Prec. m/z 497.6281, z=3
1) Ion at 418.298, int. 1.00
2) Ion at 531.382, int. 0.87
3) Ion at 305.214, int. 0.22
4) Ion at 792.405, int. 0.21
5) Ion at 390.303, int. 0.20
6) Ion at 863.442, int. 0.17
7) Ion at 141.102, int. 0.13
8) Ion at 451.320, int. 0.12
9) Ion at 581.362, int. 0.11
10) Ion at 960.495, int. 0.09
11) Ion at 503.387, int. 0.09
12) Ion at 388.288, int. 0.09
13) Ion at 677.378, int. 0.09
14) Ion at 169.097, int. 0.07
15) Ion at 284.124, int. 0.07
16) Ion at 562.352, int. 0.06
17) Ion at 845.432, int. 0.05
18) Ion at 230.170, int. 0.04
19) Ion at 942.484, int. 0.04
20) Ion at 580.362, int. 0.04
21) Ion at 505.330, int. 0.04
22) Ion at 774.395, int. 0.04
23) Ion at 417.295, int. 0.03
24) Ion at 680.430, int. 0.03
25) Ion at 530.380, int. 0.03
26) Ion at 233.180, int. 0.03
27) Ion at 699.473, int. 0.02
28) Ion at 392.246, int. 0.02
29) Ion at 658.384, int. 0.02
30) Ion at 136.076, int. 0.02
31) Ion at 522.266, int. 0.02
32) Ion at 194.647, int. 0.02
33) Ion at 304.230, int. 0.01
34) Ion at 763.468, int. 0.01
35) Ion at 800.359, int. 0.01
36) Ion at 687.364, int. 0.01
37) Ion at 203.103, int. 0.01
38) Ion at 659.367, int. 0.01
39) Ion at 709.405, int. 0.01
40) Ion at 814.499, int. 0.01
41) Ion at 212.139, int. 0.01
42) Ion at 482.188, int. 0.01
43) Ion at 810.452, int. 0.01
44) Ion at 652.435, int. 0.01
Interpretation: (+304.21)-LIPADN(-17.03)EK(+304.21) [90%]
Modifications: a TMTpro tag on the N-terminus, ammonia loss on N6 and a TMTpro tag on K8
Molecular formula: C55[13C]14H113N11[15N]4O20
Monoisotopic mass: 1489.8637 Da
Precursor mass error: -0.9 ppm
Explained intensity: 86%
Cleavages seen: 7 of 7
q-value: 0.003
From protein: Dihydrolipoyllysine-residue acetyltransferase component of pyruvate dehydrogenase complex, mitochondrial (Dlat, P08461)
Residues: 582-589
Taxon: Rattus norvegicus
Measured neutral mass: 1489.862 Da
Residues whose order the peaks leave open: none
Assigned peaks: internal PA-CO (141.102), internal PA (169.097), internal PAD (284.124), intact tag (305.214), a1 (390.303), b1 (418.298), y1 (451.320), a2 (503.387), b2 (531.382), y2-H2O (562.352), y2 (580.362), y3-H2O (659.367), y3 (677.378), b4 (699.473), y4-H2O (774.395), y4 (792.405), b5 (814.499), y5-H2O (845.432), y5 (863.442), y6-H2O (942.484), y6 (960.495)

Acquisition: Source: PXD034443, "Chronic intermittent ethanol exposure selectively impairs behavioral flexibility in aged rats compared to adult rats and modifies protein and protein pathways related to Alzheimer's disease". Taxonomy: Rattus norvegicus. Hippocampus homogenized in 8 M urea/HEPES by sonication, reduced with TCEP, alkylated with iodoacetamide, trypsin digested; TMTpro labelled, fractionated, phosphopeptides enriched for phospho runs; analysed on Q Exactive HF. The sample: material: hippocampus; time: aged (70 weeks old at start); tmt mix: ethanol gavage and water gavage rats; fraction: 17. Protease: trypsin. The experiment used Q Exactive HF as its mass spectrometer.